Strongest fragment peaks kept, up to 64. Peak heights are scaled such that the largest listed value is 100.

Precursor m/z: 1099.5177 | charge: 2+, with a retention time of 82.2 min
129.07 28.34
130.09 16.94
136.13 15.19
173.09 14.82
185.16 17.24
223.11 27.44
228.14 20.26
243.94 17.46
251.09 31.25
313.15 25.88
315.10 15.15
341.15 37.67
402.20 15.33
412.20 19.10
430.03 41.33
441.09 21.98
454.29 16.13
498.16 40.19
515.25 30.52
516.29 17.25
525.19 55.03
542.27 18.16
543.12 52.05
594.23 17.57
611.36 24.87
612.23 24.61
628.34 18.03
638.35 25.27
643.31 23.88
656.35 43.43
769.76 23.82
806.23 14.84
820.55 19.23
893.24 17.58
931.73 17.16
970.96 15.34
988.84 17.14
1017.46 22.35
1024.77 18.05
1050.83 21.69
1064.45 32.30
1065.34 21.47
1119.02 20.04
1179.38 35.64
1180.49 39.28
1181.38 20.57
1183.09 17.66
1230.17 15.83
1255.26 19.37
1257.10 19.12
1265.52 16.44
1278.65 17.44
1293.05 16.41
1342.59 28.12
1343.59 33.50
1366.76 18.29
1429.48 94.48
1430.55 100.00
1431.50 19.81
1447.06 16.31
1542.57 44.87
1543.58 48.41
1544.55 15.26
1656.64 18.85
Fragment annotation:
441.09	y3 +YMK
542.27	y4 +T
643.31	y5 +T
806.23	y6 +Y
893.24	y7 +S
1064.45	y9 +GN
1179.38	y10 +D
1342.59	y11 +Y
1429.48	y12 +S
1542.57	y13 +L
430.03	b5
543.12	b6 +L
656.35	b7 +L
1656.64	b16
129.07	y1-H2O
412.20	b5-H2O
525.19	b6-H2O
638.35	b7-H2O
173.09	a2
402.20	a5
515.25	a6
628.34	a7
136.13	Y immonium
1065.34	y9 isotope
1430.55	y12 isotope
1543.58	y13 isotope
Suggested sequence: LSDGGLLLSYDGNSYTTYMK, very high, 99%
Modified residues: none
Intensity explained: 52%
Protein match: acetyl-CoA carboxylase (LOC108715603, A0A1L8HZX3)
Location: 812-831
Taxon: Xenopus laevis
Observed mass: 2197.021 Da
Stretches of unproven order: L1-G5, G12-N13, Y18-K20

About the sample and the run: Species: Xenopus laevis. Sample details: material: egg extract; extract: biotinylated H3.3 N-terminal tail peptide pull-down, streptavidin beads. The protease used was trypsin. The mass spectrometer used was Orbitrap Fusion, with HCD as the fragmentation method. Low-resolution MS/MS; allow 0.5 m/z on fragment masses.